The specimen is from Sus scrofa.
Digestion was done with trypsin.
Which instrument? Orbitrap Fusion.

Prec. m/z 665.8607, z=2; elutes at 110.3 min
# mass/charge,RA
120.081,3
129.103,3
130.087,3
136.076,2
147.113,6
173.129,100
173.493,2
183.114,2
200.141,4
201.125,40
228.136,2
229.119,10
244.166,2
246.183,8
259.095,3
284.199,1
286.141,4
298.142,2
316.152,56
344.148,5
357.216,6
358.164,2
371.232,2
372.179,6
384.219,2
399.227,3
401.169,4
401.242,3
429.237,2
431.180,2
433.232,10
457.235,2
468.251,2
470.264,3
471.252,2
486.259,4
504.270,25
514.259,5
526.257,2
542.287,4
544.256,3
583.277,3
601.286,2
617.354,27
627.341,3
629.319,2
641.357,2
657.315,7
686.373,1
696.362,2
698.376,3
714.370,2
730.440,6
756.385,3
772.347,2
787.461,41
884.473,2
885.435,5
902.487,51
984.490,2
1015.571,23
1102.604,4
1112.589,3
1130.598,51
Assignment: SLDLDSIIAEVR (0.45)
Measured neutral mass: 1329.707 Da
Annotated peaks: 173.129 a2 | 183.114 b2-H2O | 201.125 b2 | 298.142 b3-H2O | 316.152 b3 | 429.237 b4 | 457.235 y4-NH3 | 544.256 b5 | 787.461 y7 | 884.473 y8-H2O | 902.487 y8 | 1015.571 y9 | 1112.589 y10-H2O | 1130.598 y10